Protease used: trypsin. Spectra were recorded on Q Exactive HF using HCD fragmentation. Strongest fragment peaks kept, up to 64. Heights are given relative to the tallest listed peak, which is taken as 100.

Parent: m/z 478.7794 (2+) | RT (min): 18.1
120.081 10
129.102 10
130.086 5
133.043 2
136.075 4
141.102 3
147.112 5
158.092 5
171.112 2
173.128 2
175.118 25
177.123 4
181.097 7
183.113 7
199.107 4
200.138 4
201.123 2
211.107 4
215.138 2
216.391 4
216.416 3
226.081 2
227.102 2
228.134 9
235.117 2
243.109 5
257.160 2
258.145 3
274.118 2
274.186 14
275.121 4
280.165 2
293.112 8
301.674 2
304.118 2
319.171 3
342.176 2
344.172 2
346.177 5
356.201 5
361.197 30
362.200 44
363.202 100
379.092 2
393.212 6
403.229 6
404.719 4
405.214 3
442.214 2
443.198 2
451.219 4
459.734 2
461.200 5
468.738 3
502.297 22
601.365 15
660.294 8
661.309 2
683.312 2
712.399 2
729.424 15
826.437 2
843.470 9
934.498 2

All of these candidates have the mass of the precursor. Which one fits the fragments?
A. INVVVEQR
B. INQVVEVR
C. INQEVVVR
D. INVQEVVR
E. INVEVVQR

Best fit: B

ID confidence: near certain
Labelled peaks:
175.118	y1
502.297	y4
601.365	y5
729.424	y6
274.186	y2
843.470	y7
228.134	b2
403.229	y3
158.092	y1-NH3
211.107	b2-NH3
200.138	a2
712.399	y6-NH3
257.160	y2-NH3
826.437	y7-NH3
342.176	NQV internal